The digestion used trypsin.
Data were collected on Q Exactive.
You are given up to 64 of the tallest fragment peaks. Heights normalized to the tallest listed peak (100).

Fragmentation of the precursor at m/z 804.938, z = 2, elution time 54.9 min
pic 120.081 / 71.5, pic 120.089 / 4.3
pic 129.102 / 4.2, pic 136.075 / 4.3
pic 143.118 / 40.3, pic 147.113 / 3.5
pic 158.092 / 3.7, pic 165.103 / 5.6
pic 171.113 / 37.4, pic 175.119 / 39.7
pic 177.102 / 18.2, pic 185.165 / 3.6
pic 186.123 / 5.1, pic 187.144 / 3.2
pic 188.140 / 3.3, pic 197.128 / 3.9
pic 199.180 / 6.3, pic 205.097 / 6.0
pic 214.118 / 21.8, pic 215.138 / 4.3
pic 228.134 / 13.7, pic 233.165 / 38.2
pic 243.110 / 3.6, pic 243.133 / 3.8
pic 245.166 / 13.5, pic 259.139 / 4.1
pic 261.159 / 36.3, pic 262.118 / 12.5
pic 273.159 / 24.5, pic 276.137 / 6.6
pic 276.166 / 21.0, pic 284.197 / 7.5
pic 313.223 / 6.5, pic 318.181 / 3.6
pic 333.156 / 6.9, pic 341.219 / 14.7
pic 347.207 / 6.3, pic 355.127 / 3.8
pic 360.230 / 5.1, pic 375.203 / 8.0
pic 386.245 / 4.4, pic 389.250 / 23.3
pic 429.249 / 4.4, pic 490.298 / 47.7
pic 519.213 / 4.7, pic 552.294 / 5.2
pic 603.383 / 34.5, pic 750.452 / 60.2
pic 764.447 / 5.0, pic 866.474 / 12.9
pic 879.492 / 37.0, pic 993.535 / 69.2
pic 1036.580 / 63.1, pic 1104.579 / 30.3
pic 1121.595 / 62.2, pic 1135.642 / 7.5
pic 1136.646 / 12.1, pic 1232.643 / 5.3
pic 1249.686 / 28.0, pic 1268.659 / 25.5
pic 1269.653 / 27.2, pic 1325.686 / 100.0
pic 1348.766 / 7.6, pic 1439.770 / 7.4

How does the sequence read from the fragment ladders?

From precursor m/z 804.938 and charge 2+, the neutral mass comes to 1607.861 Da.

y ions, from the C-terminus, starting at water plus a proton (19.018):
y1 175.119: +156.101 = R
y2 276.166: +101.047 = T
y3 389.250: +113.084 = L/I
y4 490.298: +101.048 = T
y5 603.383: +113.085 = L/I
y6 750.452: +147.069 = F
y7 879.492: +129.040 = E
y8 993.535: +114.043 = N
y9 1121.595: +128.060 = Q
y10 1268.659: +147.064 = F
y11 1325.686: +57.027 = G
Delta (MH+ - last y): 283.18 = a gap (residues unknown)

b series, reading in from the N-terminus, initial value a proton (1.007):
b2 171.113: +170.106 = a mass that would fit A + V, or G + L/I
b3 284.197: +113.084 = L/I
b4 341.219: +57.022 = G

Combined: [170.106 Da]LGFQNEFLTLTR. These steps give only the mass of each gap. L stands for leucine or isoleucine, which have the same mass.

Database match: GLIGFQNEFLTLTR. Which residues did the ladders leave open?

- GL: calculated 170.106, observed 170.106
The whole peptide comes to 1607.867 Da, against 1607.861 measured.

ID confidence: 0.99
Ions assigned:
ion	m/z
y1	175.119
y2	276.166
y3	389.250
y4	490.298
y5	603.383
y6	750.452
y7	879.492
y8	993.535
y9	1121.595
y10	1268.659
y11	1325.686
b2	171.113
b3	284.197
b4	341.219
y1-NH3	158.092
y2-NH3	259.139
y9-NH3	1104.579
y9-H2O(2+)	552.294
a2	143.118
a4	313.223
int. GF-CO	177.102
int. LT-CO	187.144
int. LT-H2O	197.128
int. GF	205.097
int. LT	215.138
int. FL-CO	233.165
int. QN	243.110
int. FL	261.159
int. FQ	276.137
int. IGF	318.181
int. GFQ	333.156
imm F	120.081
y10+i	1269.653